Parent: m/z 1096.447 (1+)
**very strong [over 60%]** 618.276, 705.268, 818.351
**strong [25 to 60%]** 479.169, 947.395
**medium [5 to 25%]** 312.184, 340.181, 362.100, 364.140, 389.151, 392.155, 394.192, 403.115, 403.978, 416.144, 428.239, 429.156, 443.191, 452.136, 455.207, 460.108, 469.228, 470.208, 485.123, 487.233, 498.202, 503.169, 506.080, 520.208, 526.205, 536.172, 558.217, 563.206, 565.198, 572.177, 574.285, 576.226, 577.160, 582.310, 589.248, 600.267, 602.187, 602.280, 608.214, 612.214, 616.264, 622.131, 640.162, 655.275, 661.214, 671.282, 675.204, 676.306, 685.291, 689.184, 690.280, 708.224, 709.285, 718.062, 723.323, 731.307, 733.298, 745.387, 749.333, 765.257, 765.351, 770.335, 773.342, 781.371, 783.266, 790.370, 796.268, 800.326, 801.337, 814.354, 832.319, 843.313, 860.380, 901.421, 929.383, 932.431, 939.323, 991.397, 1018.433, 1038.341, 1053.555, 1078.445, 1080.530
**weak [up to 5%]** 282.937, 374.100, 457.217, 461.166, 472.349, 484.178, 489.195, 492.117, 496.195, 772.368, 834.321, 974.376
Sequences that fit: {"SEFDPEIEM": "near certain, 99%"}
Share of listed intensity explained: 42% | Bond coverage: 6 of 8 | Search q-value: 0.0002 | Source protein: Tripartite motif-containing protein 44 (TRIM44, Q96DX7) | Protein positions: 161-169 | Species: Homo sapiens | Observed mass: 1095.440 Da
Assigned peaks: 340.181 PEI internal | 455.207 DPEI internal | 461.166 b4-H2O | 469.228 PEIE internal | 479.169 b4 | 489.195 EFDP internal | 558.217 b5-H2O | 576.226 b5 | 600.267 y5-H2O | 618.276 y5 | 705.268 b6 | 733.298 y6 | 818.351 b7 | 929.383 b8-H2O | 947.395 b8 | 991.397 y8-H2O

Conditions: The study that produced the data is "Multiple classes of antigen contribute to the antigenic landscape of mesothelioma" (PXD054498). The sample material stems from Homo sapiens. Sample preparation did not include digestion with a protease. MS used: Bruker Daltonics timsTOF series.